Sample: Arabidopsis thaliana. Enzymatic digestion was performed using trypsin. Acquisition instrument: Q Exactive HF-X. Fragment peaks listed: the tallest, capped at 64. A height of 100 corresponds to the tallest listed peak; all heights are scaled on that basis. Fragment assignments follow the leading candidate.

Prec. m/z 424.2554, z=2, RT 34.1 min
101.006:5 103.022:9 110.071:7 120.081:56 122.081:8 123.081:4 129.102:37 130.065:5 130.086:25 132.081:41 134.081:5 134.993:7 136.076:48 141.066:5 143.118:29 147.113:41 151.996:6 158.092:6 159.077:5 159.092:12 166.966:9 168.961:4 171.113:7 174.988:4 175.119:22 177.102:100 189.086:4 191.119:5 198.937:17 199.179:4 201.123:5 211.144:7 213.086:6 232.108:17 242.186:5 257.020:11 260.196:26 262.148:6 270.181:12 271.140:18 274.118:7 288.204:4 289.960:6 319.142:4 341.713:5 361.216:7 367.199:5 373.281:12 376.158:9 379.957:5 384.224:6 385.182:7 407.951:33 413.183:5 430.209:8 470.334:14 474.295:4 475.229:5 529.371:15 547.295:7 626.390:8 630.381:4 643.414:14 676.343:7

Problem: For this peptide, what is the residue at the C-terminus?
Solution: Lysine, K.

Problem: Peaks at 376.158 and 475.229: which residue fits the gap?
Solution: The separation is 99.071, consistent with valine (V) at residue mass 99.068.

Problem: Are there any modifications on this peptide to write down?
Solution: Yes, specifically carbamidomethylation on the N-terminus.

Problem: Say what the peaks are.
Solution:
y(1) +K	147.11
y(2) +L	260.20
y(3) +I	373.28
y(5) +GV	529.37
y(6) +N	643.41
b(2) +[+57.0215]-FN	319.14
b(3) +G	376.16
b(4) +V	475.23
y(1)-18	129.10
y(1)-17	130.09
y(2)-18	242.19
y(6)-17	626.39
a(1)	177.10
int. GVI	270.18
int. NGV	271.14
int. NGVI	384.22
Imm-F	120.08

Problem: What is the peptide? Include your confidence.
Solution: [+57.0215]-FNGVILK (90%)

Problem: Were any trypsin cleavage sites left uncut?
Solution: There are none.

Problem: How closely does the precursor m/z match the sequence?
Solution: The m/z calculates to 424.2554, so the error is -0.1 ppm.

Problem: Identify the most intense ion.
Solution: The peak at m/z 177.102 is a(1): the first residue (F), charge 1+, minus CO.

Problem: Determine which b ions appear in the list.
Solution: b2, b3 and b4.